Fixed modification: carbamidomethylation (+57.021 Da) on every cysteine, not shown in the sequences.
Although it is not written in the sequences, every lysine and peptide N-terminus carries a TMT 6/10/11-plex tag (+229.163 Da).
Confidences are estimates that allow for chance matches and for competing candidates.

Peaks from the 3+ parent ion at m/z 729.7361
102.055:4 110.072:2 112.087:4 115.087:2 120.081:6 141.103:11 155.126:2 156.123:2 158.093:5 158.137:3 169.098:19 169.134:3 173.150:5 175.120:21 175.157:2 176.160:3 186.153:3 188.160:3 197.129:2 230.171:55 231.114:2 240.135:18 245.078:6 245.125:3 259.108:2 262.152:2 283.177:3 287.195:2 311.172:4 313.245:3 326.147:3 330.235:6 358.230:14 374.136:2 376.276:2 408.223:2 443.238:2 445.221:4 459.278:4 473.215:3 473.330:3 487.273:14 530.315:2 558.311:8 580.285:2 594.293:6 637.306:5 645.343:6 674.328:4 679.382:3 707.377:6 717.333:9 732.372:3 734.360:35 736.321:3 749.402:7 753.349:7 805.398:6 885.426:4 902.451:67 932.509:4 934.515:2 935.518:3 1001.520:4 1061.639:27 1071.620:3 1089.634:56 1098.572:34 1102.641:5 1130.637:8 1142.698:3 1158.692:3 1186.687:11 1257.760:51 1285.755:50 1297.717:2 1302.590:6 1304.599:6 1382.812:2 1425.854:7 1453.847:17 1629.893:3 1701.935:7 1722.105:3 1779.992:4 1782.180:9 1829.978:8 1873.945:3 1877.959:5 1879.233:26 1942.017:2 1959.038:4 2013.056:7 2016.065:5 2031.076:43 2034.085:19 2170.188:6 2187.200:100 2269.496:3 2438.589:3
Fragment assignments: 102.055 [E immonium]; 112.087 [R-NH3 immonium]; 120.081 [F immonium]; 141.103 [PA-CO internal]; 158.093 [y1-NH3]; 169.098 [PA internal]; 169.134 [PV-CO internal]; 175.120 [y1]; 197.129 [PV internal]; 230.171 [cleaved tag]; 245.125 [y2-NH3]; 262.152 [y2]; 326.147 [PGGGG internal]; 330.235 [a1]; 358.230 [b1]; 459.278 [a2]; 473.215 [PGGGGF internal]; 487.273 [b2]; 530.315 [a3]; 558.311 [b3]; 580.285 [y6]; 637.306 [y7]; 645.343 [b4]; 717.333 [y8-NH3]; 732.372 [b5]; 734.360 [y8]; 805.398 [y9]; 885.426 [y10-NH3]; 902.451 [y10]; 1001.520 [y11]; 1061.639 [a6]; 1071.620 [b6-H2O]; 1089.634 [b6]; 1098.572 [y12]; 1158.692 [a7]; 1186.687 [b7]; 1257.760 [a8]; 1285.755 [b8]; 1382.812 [b9]; 1425.854 [a10]; 1453.847 [b10]; 1629.893 [y15]; 1829.978 [y17]; 2187.200 [precursor]
Sequences that fit:
1. QEASSKPVPAPGGGGFSR 99%
Mods: only the fixed ones
Molecular formula: C90[13C]8H157N25[15N]2O29
Theoretical neutral mass: 2186.1850 Da
Precursor mass error: +0.7 ppm
Bonds covered: 14 of 17
Species: Homo sapiens

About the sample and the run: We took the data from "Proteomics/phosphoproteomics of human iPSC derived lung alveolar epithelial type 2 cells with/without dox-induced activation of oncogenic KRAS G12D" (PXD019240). Taxonomy: Homo sapiens. enzyme=trypsin. What were the spectra measured on? Q Exactive HF-X. Peaks come from MaxQuant's processed lists, in which most multiply charged fragments are given as 1+.